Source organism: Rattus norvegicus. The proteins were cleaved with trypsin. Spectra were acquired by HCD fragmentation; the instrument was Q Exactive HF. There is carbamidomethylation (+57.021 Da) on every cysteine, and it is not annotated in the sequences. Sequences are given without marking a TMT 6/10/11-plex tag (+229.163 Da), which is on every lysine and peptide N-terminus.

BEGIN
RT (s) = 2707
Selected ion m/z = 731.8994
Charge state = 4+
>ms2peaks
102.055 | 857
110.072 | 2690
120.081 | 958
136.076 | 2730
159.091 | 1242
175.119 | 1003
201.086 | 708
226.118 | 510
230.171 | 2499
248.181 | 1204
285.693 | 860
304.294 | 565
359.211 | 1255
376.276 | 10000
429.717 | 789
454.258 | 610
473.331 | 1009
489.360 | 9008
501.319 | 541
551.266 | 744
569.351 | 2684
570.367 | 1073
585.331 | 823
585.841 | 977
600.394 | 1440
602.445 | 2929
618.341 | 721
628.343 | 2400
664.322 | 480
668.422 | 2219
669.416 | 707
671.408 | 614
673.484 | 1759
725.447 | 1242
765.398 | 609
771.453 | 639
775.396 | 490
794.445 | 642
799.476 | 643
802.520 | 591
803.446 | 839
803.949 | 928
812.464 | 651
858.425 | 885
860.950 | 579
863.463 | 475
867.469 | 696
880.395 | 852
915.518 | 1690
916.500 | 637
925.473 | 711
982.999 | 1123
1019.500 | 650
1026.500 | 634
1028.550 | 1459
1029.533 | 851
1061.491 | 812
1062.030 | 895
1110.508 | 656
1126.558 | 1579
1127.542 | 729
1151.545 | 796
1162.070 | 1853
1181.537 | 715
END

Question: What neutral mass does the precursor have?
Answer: 2923.568 Da, from (m/z − 1.00728) × 4.

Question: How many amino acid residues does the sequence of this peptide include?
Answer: 21 amino acid residues.

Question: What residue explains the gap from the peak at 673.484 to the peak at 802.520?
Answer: gap=129.036; residue=glutamate (E); residue mass=129.043

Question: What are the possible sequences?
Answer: EPIVGSTDYGKDEDSAEALLK (secure, 99%)

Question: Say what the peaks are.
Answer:
- 376.276: y1
- 489.360: y2
- 602.445: y3
- 673.484: y4
- 802.520: y5
- 359.211: b1
- 569.351: b3
- 668.422: b4
- 725.447: b5
- 812.464: b6
- 1028.550: b8
- 803.446: b11²⁺
- 860.950: b12²⁺
- 925.473: b13²⁺
- 982.999: b14²⁺
- 1026.500: b15²⁺
- 1062.030: b16²⁺
- 1126.558: b17²⁺
- 1162.070: b18²⁺
- 794.445: b6-H2O
- 201.086: int. AE
- 102.055: imm E
- 136.076: imm Y
- 230.171: tag ion
- 803.949: b11²⁺+i

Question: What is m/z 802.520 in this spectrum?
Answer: That's y5 at m/z 802.520, in other words the last 5 residues (EALLK), charge 1+.

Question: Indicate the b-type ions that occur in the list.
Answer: b1, b3, b4, b5, b6, b8, b11, b12, b13, b14, b15, b16, b17 and b18.